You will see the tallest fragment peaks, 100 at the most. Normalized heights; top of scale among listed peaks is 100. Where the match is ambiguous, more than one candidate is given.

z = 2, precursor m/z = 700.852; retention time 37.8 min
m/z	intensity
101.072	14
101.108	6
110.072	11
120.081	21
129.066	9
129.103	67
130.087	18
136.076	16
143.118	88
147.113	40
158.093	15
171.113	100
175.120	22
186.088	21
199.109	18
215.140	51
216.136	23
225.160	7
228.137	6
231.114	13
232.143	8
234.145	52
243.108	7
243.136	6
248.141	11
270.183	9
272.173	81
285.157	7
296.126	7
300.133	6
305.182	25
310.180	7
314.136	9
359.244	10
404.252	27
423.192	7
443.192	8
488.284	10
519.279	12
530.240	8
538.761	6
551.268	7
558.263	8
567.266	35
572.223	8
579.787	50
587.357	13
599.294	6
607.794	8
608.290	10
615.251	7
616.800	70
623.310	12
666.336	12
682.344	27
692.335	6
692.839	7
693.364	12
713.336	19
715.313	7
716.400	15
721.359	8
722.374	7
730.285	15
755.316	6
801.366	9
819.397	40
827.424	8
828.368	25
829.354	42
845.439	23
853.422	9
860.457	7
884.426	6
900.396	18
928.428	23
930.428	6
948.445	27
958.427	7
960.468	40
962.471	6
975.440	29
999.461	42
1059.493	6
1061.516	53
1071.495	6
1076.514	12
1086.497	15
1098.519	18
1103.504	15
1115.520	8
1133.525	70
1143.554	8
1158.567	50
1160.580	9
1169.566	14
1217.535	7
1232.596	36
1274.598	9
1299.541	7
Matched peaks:
y1 175.120
y3 359.244
y4 488.284
y5 587.357
y6 716.400
y7 845.439
y8 960.468
y9 1061.516
y10 1158.567
y10^2 579.787
b2 243.136
y1-NH3 158.093
y7-H2O 827.424
a2 215.140
precursor-NH3^2 692.335
precursor-NH3^2 isotope 692.839
Interpretation: EIPTDEEVEAIR
Conf.: very strong, 99%
Lower-ranked matches: none in contention
Mods: none
Molecular formula: C59H97N15O24
Monoisotopic mass: 1399.6831 Da
Explained intensity: 19%
Bond coverage: 9 of 11
Source protein: Mitochondrial inner membrane m-AAA protease component YTA12 (YTA12, P40341)
Protein positions: 63-74
Taxon: Saccharomyces cerevisiae
Observed mass: 1399.689 Da

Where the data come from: Taxon: Saccharomyces cerevisiae. Experimental condition: material: mitochondria; genotype: wild type; method: Orbitrap Exploris 480, DDA positive mode. Proteolysis was carried out with trypsin. Fragmentation technique: HCD.